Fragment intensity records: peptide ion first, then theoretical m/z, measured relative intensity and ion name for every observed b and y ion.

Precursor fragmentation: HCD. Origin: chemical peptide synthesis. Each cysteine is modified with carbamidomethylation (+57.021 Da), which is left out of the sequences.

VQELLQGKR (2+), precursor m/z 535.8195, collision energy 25
-----
	175.12=13 y1
	228.13=71 b2
	301.19=1 y5^2
	303.21=2 y2
	357.18=31 b3
	357.73=1 y6^2
	360.24=18 y3
	422.26=14 y7^2
	470.26=13 b4
	486.29=52 y8^2
	488.29=27 y4
	583.34=7 b5
	601.38=32 y5
	711.40=3 b6
	714.46=31 y6
	768.43=1 b7
	843.50=100 y7
	896.52=2 b8
	971.56=4 y8
-----

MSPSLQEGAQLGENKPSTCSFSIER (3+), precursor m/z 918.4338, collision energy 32
-----
	175.12=10 y1
	219.08=10 b2
	304.16=2 y2
	403.16=3 b4
	417.25=2 y3
	504.28=6 y4
	516.25=3 b5
	592.27=10 y10^2
	651.35=3 y5
	656.32=6 y11^2
	713.34=5 y12^2
	738.38=6 y6
	806.38=13 y14^2
	862.92=12 y15^2
	898.41=9 y7
	926.95=5 y16^2
	962.47=6 y17^2
	990.98=26 y18^2
	999.46=6 y8
	1055.50=27 y19^2
	1086.49=8 y9
	1119.53=15 y20^2
	1176.07=8 y21^2
	1183.54=100 y10
	1219.58=8 y22^2
	1268.11=10 y23^2
	1311.63=9 y24^2
	1311.64=9 y11
	1425.68=10 y12
	1611.74=11 y14
	1724.83=4 y15
-----

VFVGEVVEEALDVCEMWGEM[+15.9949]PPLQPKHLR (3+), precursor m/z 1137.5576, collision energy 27
-----
	175.12=15 y1
	247.14=97 b2
	346.21=22 b3
	403.23=10 b4
	425.26=9 y3
	532.28=57 b5
	543.33=27 y9^2
	553.36=7 y4
	631.34=51 b6
	650.41=25 y5
	730.41=16 b7
	802.92=8 y13^2
	859.46=12 b8
	1012.98=19 y16^2
	1059.54=13 b10
	1062.51=23 y17^2
	1085.66=31 y9
	1120.03=27 y18^2
	1176.57=38 y19^2
	1212.09=37 y20^2
	1276.61=41 y21^2
	1287.65=8 b12
	1341.13=73 y22^2
	1390.66=100 y23^2
	1504.72=20 y25^2
	1533.23=56 y26^2
	1582.76=28 y27^2
-----

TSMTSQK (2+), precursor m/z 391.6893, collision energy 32
-----
	147.11=100 y1
	189.09=29 b2
	275.17=14 y2
	362.20=36 y3
	463.25=68 y4
	594.29=55 y5
	681.32=42 y6
-----

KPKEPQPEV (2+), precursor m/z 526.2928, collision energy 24
-----
	118.09=2 y1
	226.15=7 b2
	247.13=1 y2
	344.18=73 y3
	354.25=2 b3
	354.71=4 b6^2
	403.23=11 b7^2
	462.25=9 y8^2
	467.75=100 b8^2
	472.24=1 y4
	483.29=7 b4
	569.29=8 y5
	698.34=1 y6
	708.40=79 b6
	826.43=8 y7
	923.48=29 y8
	934.50=3 b8
-----

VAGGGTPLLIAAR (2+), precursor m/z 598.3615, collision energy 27
-----
	171.11=34 b2
	175.12=5 y1
	228.13=10 b3
	246.16=4 y2
	285.16=4 b4
	317.19=14 y3
	342.18=3 b5
	377.25=16 y7^2
	427.78=2 y8^2
	430.28=9 y4
	443.22=9 b6
	513.31=5 y11^2
	543.36=6 y5
	548.83=6 y12^2
	656.45=2 y6
	753.50=100 y7
	911.57=10 y9
	968.59=7 y10
	1025.61=53 y11
	1096.65=10 y12
-----

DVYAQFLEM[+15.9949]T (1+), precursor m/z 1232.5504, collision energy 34
-----
	120.07=1 y1
	215.10=31 b2
	267.10=48 y2
	378.17=100 b3
	396.14=22 y3
	449.20=80 b4
	509.23=12 y4
	577.26=43 b5
	656.30=14 y5
	724.33=65 b6
	837.41=11 b7
	966.46=6 b8
-----

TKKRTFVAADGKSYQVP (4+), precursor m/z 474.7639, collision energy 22
-----
	116.07=100 y1
	215.14=6 y2
	373.55=1 b10^3
	381.73=1 b6^2
	431.27=3 b7^2
	466.79=3 b8^2
	502.31=6 b9^2
	518.62=7 b14^3
	556.30=10 y15^3
	559.82=11 b10^2
	561.31=54 b15^3
	588.33=17 b11^2
	594.33=93 b16^3
	652.38=5 b12^2
	777.43=2 b14^2
	841.45=23 b15^2
-----

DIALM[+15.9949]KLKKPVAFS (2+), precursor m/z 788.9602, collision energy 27
-----
	106.05=4 y1
	229.12=19 b2
	253.12=7 y2
	300.16=41 b3
	413.24=13 b4
	520.28=42 y5
	560.27=10 b5
	582.84=11 y10^2
	627.39=40 b11^2
	639.39=13 y11^2
	648.37=23 y6
	662.90=64 b12^2
	674.90=29 y12^2
	688.37=6 b6
	731.45=25 y13^2
	736.44=100 b13^2
	776.47=17 y7
	801.45=17 b7
	889.55=16 y8
	929.55=11 b8
	1017.65=13 y9
	1057.64=18 b9
	1164.68=10 y10
-----